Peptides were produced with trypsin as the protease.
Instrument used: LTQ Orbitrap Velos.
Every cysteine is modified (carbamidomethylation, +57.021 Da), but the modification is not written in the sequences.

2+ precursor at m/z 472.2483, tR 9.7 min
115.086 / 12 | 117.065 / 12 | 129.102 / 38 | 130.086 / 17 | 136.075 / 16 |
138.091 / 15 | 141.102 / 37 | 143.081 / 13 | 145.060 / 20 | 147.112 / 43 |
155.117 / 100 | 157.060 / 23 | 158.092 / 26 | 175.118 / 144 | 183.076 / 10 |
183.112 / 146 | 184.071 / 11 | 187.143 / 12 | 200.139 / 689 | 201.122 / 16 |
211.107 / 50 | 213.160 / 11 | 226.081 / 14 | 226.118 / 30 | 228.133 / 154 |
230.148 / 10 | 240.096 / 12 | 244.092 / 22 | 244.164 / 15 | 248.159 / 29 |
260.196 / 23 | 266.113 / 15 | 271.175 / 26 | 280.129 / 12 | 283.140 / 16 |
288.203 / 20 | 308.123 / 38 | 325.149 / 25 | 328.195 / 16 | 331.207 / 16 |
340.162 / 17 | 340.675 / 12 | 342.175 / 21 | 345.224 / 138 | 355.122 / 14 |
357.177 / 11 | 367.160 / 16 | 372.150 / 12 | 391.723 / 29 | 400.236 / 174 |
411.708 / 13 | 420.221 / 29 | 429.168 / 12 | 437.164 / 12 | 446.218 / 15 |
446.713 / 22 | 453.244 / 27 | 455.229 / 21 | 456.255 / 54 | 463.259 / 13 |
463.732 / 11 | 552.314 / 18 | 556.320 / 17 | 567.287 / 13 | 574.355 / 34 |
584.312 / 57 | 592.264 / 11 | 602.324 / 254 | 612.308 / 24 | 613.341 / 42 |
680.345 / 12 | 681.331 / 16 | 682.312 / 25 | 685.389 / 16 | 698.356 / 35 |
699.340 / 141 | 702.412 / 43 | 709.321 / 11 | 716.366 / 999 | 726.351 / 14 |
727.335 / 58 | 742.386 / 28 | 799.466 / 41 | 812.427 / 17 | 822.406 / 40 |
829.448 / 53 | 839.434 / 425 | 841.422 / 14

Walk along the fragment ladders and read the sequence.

The precursor is at m/z 472.2483, its charge is 2+, and its neutral mass is 942.482 Da.

The y ions, taken from the C-terminus, build up from water plus a proton (19.018):
y1 175.118: +156.100 = R
y2 288.203: +113.085 = L/I
y3 345.224: +57.021 = G
y5 602.324: +257.100 = possibly A + W, or C(+57.02) + P, or E + Q (order not shown)
y6 716.366: +114.042 = N
y7 829.448: +113.082 = L/I
MH+ exceeds the last y ion by 114.04, corresponding to N

b ions, from the N-terminus, starting at a proton (1.007):
b2 228.133: +227.126 = possibly A + R, or L/I + N, or Q + V (order not shown)
b3 342.175: +114.042 = N

So far the sequence reads NLN<257.100>GLR, with masses in place of the unread parts. Any L could be I.

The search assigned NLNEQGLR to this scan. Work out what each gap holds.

257.100 Da is EQ, whose residues add up to 257.101.
Whole peptide: calculated 942.488 Da, measured 942.482.

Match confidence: 0.99
Assignments: y1+ = 175.118 | y2+ = 288.203 | y3+ = 345.224 | y5+ = 602.324 | y6+ = 716.366 | y7+ = 829.448 | b2+ = 228.133 | b3+ = 342.175 | y1-NH3+ = 158.092 | y2-NH3+ = 271.175 | y3-NH3+ = 328.195 | y4-NH3+ = 456.255 | y5-H2O+ = 584.312 | y6-H2O+ = 698.356 | y6-NH3+ = 699.340 | y7-NH3+ = 812.427 | b2-NH3+ = 211.107 | b3-NH3+ = 325.149 | a2+ = 200.139 | parent-NH3++ = 463.732 | internal-NE-H2O = 226.081 | internal-NE = 244.092 | internal-LNE = 357.177 | internal-NEQ = 372.150 | internal-NEQG = 429.168